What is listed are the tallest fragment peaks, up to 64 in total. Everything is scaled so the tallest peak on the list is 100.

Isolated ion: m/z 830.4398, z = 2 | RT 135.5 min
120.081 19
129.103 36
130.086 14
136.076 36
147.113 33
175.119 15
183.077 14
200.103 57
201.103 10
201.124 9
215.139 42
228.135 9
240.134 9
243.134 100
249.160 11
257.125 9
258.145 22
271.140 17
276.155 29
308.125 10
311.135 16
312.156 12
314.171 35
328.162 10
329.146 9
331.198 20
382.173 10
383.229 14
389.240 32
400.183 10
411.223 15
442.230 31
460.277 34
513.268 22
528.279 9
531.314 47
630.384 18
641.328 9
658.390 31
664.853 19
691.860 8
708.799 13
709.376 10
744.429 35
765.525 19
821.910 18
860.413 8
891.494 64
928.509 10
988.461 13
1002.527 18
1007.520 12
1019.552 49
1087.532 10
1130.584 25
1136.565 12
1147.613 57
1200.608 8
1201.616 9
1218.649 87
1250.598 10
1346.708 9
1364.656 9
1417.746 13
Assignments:
| m/z | ion |
|---|---|
| 147.113 | y1 +K |
| 276.155 | y2 +E |
| 389.240 | y3 +L |
| 460.277 | y4 +A |
| 531.314 | y5 +A |
| 630.384 | y6 +V |
| 744.429 | y7 +N |
| 891.494 | y8 +F |
| 1019.552 | y9 +Q |
| 1147.613 | y10 +Q |
| 1218.649 | y11 +A |
| 1346.708 | y12 +Q |
| 1417.746 | y13 +A |
| 709.376 | y13(2+) |
| 243.134 | b2 +LE |
| 314.171 | b3 +A |
| 442.230 | b4 +Q |
| 513.268 | b5 +A |
| 641.328 | b6 +Q |
| 1200.608 | b11 |
| 129.103 | y1-H2O |
| 130.086 | y1-NH3 |
| 258.145 | y2-H2O |
| 1002.527 | y9-NH3 |
| 1130.584 | y10-NH3 |
| 1201.616 | y11-NH3 |
| 664.853 | y12-H2O(2+) |
| 215.139 | a2 |
| 200.103 | internal AQ |
| 257.125 | internal QQ |
| 271.140 | internal AQA |
| 311.135 | internal EAQ-H2O |
| 328.162 | internal QAQ |
| 329.146 | internal EAQ |
| 400.183 | internal EAQA |
| 120.081 | immonium F |
Match: LEAQAQQFNVAALEK
Match probability: 99%
Lower-ranked matches: n/a
Formula: C73H118N20O24
Monoisotopic mass: 1658.8628 Da
Species: Drosophila melanogaster
Order not shown by the fragments: L1-E2

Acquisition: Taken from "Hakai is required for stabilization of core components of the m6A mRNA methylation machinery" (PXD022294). Sample species: Drosophila melanogaster. Experimental condition: strain: S2R+; material: cells; genotype: control knockdown (lacZ dsRNA). The proteins underwent trypsin digestion. Setup: Q Exactive Plus, HCD.